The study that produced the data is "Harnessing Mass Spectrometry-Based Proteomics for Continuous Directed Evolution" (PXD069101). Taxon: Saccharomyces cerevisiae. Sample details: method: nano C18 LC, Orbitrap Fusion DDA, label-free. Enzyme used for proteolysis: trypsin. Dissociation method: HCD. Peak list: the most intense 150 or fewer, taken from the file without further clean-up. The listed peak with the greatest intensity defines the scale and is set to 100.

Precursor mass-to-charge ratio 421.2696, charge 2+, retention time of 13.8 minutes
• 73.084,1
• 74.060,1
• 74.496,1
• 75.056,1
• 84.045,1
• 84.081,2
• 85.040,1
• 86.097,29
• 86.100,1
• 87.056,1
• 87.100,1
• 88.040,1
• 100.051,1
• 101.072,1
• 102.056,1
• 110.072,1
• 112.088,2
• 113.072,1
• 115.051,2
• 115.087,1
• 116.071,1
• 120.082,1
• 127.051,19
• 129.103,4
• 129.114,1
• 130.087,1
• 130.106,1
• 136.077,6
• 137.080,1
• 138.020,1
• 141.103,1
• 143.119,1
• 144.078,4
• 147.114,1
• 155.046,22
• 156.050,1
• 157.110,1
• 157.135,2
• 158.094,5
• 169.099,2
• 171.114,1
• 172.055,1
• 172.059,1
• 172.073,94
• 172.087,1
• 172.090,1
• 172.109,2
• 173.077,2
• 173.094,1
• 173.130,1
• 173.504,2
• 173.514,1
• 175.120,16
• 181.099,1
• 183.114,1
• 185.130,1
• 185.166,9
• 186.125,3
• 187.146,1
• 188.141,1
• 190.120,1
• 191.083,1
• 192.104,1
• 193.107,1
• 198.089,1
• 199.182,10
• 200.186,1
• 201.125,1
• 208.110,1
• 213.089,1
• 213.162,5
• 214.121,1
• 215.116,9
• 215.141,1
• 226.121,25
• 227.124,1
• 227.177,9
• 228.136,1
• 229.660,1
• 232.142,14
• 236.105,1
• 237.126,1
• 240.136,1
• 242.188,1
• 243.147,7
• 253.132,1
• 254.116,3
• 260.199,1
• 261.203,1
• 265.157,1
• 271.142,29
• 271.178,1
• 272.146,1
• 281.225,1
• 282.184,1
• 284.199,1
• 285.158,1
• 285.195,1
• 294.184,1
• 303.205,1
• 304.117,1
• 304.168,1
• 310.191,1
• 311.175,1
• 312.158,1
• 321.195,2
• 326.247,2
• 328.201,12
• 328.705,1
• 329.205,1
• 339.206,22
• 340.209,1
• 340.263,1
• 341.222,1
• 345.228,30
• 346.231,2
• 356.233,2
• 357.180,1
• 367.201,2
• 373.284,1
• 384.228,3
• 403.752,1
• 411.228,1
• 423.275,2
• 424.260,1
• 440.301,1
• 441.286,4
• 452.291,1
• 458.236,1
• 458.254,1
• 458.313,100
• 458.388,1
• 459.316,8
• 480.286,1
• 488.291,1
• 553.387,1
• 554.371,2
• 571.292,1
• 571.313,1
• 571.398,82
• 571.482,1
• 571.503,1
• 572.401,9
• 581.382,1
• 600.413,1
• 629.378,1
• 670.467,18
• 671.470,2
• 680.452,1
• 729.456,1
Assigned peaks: 175.120 y1; 232.142 y2; 345.228 y3; 458.313 y4; 229.660 y4^2; 571.398 y5; 670.467 y6; 172.073 b2; 271.142 b3; 384.228 b4; 157.110 y1-H2O; 158.094 y1-NH3; 215.116 y2-NH3; 328.201 y3-NH3; 440.301 y4-H2O; 441.286 y4-NH3; 554.371 y5-NH3; 155.046 b2-NH3; 253.132 b3-H2O; 254.116 b3-NH3; 367.201 b4-NH3; 480.286 b5-NH3; 144.078 a2; 243.147 a3; 356.233 a4; 143.119 int. LG-CO; 171.114 int. LG; 185.166 int. VI-CO; 186.125 int. NV-CO; 199.182 int. II-CO; 213.162 int. VI; 214.121 int. NV; 227.177 int. II; 284.199 int. ILG; 326.247 int. VII; 340.263 int. IIL; 86.097 imm. L/I; 87.056 imm. N; 112.088 imm. R-NH3; 129.114 imm. R; 87.100 imm. L/I isotope; 156.050 b2-NH3 isotope; 200.186 int. II-CO isotope; 272.146 b3 isotope; 329.205 y3-NH3 isotope; 346.231 y3 isotope; 459.316 y4 isotope; 572.401 y5 isotope; 671.470 y6 isotope
Sequence: GNVIILGR
Estimated probability: 0.99
Other possibilities: none in contention
Mods: none | Elemental formula: C37H68N12O10 | Matched intensity: 78% | Bonds covered: 6 of 7 | Observed mass: 840.525 Da | Order not fixed by the main ion series: G1-N2